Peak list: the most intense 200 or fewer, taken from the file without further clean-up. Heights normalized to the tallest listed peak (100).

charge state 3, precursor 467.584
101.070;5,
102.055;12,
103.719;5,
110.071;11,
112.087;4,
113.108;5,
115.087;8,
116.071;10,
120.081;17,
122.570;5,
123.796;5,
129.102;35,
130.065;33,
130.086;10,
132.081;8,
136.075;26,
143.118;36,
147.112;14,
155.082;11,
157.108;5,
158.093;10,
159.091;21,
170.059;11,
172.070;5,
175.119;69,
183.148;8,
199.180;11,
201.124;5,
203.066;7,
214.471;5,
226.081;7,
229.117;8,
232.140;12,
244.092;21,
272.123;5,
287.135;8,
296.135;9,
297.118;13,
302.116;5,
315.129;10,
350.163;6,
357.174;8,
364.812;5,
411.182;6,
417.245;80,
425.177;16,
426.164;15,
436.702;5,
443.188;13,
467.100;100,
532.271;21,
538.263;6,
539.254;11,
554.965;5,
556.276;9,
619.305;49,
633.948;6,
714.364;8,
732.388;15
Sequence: QANEILLSDLER
Probability: 99%
Alternatives: none
Modified residues: none; Chemical formula: C59H101N17O22; Calculated mass: 1399.7307 Da; Explained intensity: 47%; Cleavages seen: 7 of 11; Protein's organism: Priestia megaterium; Precursor neutral mass: 1399.730 Da; Residues whose order the peaks leave open: Q1-E4, L10-E11
Annotated peaks:
175.119: y1
417.245: y3
532.271: y4
619.305: y5
732.388: y6
443.188: b4
556.276: b5
157.108: y1-H2O
158.093: y1-NH3
287.135: y2-NH3
296.135: b3-H2O
297.118: b3-NH3
425.177: b4-H2O
426.164: b4-NH3
538.263: b5-H2O
101.070: a1
201.124: LS internal
203.066: SD internal
226.081: NE-H2O internal
229.117: DL internal
244.092: NE internal
315.129: ANE internal
357.174: NEI internal
102.055: immonium E
112.087: immonium R-NH3

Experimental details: The sample was taken from Priestia megaterium NBRC 15308 = ATCC 14581. Sample details: strain: NBRC 15308 (ATCC 14581). Enzyme used for proteolysis: trypsin. Note that the instrument was Q Exactive.